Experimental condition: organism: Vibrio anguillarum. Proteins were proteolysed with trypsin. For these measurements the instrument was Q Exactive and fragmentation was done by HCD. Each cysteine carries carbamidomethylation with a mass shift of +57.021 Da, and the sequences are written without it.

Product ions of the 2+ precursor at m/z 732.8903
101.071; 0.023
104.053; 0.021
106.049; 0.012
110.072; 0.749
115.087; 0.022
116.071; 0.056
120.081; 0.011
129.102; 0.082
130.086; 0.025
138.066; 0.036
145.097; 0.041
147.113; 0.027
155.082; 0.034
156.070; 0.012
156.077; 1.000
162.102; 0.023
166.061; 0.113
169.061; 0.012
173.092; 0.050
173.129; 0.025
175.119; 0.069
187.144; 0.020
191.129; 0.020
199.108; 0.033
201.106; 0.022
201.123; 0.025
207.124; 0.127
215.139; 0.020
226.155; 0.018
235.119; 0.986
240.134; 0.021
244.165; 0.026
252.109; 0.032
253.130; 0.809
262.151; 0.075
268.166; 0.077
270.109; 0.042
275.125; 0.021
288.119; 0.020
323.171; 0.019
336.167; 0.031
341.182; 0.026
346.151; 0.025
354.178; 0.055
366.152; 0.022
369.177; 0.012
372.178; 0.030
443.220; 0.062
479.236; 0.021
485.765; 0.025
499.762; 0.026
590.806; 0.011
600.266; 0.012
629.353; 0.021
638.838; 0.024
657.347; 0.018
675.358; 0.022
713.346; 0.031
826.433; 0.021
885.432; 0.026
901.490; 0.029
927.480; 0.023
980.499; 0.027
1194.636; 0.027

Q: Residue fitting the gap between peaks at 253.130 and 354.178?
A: Delta = 101.048; match: threonine (T) (residue mass 101.048).

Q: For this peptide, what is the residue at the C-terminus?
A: Histidine (H).

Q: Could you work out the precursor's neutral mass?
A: In daltons, 1463.766, from (m/z − 1.00728) × 2.

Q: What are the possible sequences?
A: ATLPHHNNILTPH
Confidence: high, 99%

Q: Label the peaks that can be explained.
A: 156.077 is y1, 253.130 is y2, 354.178 is y3, 173.092 is b2, 657.347 is b6, 885.432 is b8, 443.220 is b8++, 499.762 is b9++, 138.066 is y1-H2O, 235.119 is y2-H2O, 336.167 is y3-H2O, 927.480 is y8-H2O, 155.082 is b2-H2O, 268.166 is b3-H2O, 980.499 is b9-H2O, 1194.636 is b11-H2O, 145.097 is a2, 629.353 is a6, 187.144 is internal TL-CO, 199.108 is internal TP, 215.139 is internal TL, 252.109 is internal HN, 275.125 is internal HH, 366.152 is internal HNN, 372.178 is internal PHH, 479.236 is internal HNNI, 600.266 is internal PHHNN, 713.346 is internal PHHNNI, 110.072 is imm H